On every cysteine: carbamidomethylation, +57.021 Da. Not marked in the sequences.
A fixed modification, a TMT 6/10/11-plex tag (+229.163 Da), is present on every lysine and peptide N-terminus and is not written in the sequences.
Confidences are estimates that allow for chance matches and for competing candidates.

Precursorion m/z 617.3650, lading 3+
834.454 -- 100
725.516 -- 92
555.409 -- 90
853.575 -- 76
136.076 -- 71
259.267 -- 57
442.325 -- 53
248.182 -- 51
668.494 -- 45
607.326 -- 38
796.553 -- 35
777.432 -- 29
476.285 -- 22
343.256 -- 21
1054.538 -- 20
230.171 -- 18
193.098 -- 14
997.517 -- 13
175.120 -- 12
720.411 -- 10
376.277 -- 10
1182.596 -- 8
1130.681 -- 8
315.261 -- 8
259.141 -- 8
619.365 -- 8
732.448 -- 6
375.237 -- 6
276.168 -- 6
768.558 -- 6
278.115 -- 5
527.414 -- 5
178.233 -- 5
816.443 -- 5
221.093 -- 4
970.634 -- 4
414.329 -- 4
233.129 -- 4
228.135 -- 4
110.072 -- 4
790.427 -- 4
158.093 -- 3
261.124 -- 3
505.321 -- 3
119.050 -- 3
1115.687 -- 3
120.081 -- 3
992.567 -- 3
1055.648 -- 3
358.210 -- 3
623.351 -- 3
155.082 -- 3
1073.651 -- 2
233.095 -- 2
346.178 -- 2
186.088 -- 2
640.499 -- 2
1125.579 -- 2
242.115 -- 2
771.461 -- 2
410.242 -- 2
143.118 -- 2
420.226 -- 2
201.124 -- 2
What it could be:
- IVILGAGYGGLMTVTR [99%]
Elemental formula: C81[13C]4H145N20[15N]O22S | Theoretical neutral mass: 1849.0698 Da | Share of listed intensity explained: 82% | Bond coverage: 15 of 15 | Protein: NADH dehydrogenase-like protein YumB (yumB, O05267) | Order not shown by the fragments: none
Fragment matches:
m/z 136.076: imm(Y)
m/z 158.093: y1-NH3
m/z 175.120: y1
m/z 186.088: GAG internal
m/z 193.098: GY-CO internal
m/z 201.124: TV internal
m/z 221.093: GY internal
m/z 228.135: GGL internal
m/z 230.171: tag ion
m/z 233.095: MT internal
m/z 259.141: y2-NH3
m/z 276.168: y2
m/z 278.115: GYG internal
m/z 315.261: a1
m/z 343.256: b1
m/z 346.178: LMT internal
m/z 358.210: y3-NH3
m/z 375.237: y3
m/z 414.329: a2
m/z 442.325: b2
m/z 476.285: y4
m/z 527.414: a3
m/z 555.409: b3
m/z 607.326: y5
m/z 640.499: a4
m/z 668.494: b4
m/z 720.411: y6
m/z 725.516: b5
m/z 768.558: a6
m/z 777.432: y7
m/z 796.553: b6
m/z 816.443: y8-H2O
m/z 834.454: y8
m/z 853.575: b7
m/z 997.517: y9
m/z 1054.538: y10
m/z 1055.648: b9-H2O
m/z 1073.651: b9
m/z 1125.579: y11
m/z 1130.681: b10
m/z 1182.596: y12

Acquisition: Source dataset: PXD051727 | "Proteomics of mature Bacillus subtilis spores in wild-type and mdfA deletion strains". Species of origin: Bacillus subtilis PY79. Experimental condition: strain: PY79; material: mature spores; extract: high pH reversed-phase peptide fraction; fraction: 8. Proteins were proteolysed with trypsin. The spectra were recorded on Orbitrap Fusion.